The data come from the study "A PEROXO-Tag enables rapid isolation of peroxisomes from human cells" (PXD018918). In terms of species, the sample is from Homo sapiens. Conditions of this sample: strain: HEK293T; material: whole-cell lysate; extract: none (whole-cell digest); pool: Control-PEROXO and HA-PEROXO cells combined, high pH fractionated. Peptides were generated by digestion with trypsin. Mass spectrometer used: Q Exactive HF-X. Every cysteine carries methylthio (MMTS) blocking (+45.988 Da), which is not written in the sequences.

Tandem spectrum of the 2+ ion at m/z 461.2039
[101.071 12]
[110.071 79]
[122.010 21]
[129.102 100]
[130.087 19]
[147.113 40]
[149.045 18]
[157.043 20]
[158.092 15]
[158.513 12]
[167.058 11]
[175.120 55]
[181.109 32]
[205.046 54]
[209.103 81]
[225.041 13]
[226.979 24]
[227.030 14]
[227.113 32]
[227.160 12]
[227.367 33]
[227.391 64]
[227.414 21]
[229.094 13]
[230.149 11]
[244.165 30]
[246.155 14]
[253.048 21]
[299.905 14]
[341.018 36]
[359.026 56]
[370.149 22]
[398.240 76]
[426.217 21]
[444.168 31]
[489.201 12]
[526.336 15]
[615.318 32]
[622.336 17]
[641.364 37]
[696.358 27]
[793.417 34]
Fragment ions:
122.010	a1
129.102	y1-H2O
130.087	y1-NH3
147.113	y1
244.165	y2
253.048	a2
398.240	y4
526.336	y5
641.364	y6
Top candidate: CMDKPGPK (prob. 99%)
Modifications: only the fixed ones
Chemical formula: C37H64N10O11S3
Calculated monoisotopic mass: 920.3918 Da
Precursor mass error: +1.6 ppm
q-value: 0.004
Measured neutral mass: 920.393 Da
Order not shown by the fragments: C1-M2, P5-G6